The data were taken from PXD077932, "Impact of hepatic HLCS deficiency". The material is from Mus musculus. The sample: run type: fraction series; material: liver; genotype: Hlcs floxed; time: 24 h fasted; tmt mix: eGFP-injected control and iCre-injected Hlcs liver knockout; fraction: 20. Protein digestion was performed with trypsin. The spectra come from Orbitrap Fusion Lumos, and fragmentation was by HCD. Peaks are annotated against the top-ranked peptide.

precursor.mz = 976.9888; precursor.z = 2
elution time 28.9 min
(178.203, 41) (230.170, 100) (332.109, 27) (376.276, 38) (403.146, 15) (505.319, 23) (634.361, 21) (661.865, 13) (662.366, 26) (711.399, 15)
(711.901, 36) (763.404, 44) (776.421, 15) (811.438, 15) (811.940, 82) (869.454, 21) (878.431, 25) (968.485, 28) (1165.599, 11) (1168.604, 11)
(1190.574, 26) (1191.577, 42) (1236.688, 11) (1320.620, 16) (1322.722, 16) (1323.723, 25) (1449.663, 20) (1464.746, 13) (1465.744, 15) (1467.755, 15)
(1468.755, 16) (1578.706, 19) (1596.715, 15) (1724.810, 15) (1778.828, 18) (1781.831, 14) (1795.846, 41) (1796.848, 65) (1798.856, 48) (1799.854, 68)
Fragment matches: 376.28 = y1 +K[TMT6plex] | 505.32 = y2 +E | 634.36 = y3 +E | 763.40 = y4 +E | 878.43 = y5 +D | 1322.72 = y7 +SK[TMT6plex] | 661.87 = y7(2+) | 711.40 = y8(2+) +V | 811.44 = y10(2+) +AE | 332.11 = b3 +SED | 403.15 = b4 +A | 1190.57 = b9 | 968.49 = precursor-NH3(2+) | 230.17 = cleaved tag | 1323.72 = y7 M+1
Leading candidate: SEDAEVSK[TMT6plex]DEEEK[TMT6plex] [confident]
Molecular formula: C75[13C]8H135N17[15N]2O34
Calculated mass: 1951.9628 Da
Precursor mass error: +0.1 ppm
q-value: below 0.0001
Source protein: High mobility group nucleosome-binding domain-containing protein 5 (Hmgn5, Q9JL35)
Position in protein: 167-179
Measured neutral mass: 1951.963 Da
Residues whose order the peaks leave open: S1-D3, S7-K8